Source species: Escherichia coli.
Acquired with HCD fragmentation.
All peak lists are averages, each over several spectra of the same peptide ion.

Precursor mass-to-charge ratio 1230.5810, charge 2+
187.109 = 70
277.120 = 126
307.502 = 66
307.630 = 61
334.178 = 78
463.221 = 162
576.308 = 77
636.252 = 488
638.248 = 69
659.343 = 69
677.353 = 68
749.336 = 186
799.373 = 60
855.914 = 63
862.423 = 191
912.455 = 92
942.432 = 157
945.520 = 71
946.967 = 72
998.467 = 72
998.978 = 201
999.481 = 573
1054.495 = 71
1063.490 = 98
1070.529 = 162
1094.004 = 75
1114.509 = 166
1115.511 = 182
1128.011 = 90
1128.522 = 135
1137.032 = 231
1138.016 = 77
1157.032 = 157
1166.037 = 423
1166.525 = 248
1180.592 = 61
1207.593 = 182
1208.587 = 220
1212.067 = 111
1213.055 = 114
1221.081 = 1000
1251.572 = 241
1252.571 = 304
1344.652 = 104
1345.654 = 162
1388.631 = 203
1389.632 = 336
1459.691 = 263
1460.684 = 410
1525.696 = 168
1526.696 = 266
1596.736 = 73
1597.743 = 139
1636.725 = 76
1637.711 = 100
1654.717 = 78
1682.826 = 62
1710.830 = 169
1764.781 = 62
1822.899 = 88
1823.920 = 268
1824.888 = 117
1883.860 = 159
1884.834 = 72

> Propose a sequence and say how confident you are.
* SVFELTQQHHHDHLICLDCGK: secure

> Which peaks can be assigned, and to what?
187.109 b2; 334.178 b3; 463.221 b4; 576.308 b5; 659.343 b6-H2O; 677.353 b6; 999.481 y17++; 1070.529 b9; 1128.522 y19-H2O++; 1207.593 b10; 1208.587 b10 isotope; 1344.652 b11; 1345.654 b11 isotope; 1459.691 b12; 1460.684 b12 isotope; 1596.736 b13; 1597.743 b13 isotope; 1822.899 b15